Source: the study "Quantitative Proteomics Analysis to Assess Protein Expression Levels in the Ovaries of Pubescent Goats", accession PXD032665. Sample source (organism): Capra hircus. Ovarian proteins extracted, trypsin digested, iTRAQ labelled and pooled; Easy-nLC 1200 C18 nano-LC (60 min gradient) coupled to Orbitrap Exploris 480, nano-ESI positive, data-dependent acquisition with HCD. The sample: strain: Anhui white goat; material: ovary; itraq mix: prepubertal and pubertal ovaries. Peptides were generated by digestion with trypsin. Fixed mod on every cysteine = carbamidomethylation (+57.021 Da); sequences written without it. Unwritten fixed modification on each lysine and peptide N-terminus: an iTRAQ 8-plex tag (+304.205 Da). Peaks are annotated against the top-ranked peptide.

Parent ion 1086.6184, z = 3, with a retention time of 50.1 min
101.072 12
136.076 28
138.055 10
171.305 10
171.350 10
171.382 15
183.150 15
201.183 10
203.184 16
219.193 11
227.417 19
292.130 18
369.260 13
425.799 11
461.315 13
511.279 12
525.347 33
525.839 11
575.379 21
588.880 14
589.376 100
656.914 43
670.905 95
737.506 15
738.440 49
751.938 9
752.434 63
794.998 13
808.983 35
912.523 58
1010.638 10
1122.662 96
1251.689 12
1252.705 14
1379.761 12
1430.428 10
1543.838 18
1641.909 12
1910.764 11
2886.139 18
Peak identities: y(8)+ at 912.523; y(10)+ at 1122.662; y(11)+ at 1251.689; y(12)+ at 1379.761; y(14)+ at 1641.909; b(1)+ at 737.506; b(1)++ at 369.260; b(2)++ at 425.799; b(3)++ at 461.315; b(4)++ at 525.347; b(5)++ at 589.376; b(6)++ at 670.905; b(7)++ at 752.434; b(8)++ at 808.983; int(QY) at 292.130; imm(Q) at 101.072; imm(Y) at 136.076
Putative peptide: KLAQQYYLVYQEPIPTAQLVQR
P(correct): 99%
Other possibilities: n/a
Elemental formula: C137[13C]14H241N37[15N]2O40
Monoisotopic mass: 3256.8433 Da
Cleavages seen: 12 of 21
Source protein: Proteasome subunit alpha type (PSMA2, A0A452ECN4)
Species: Capra hircus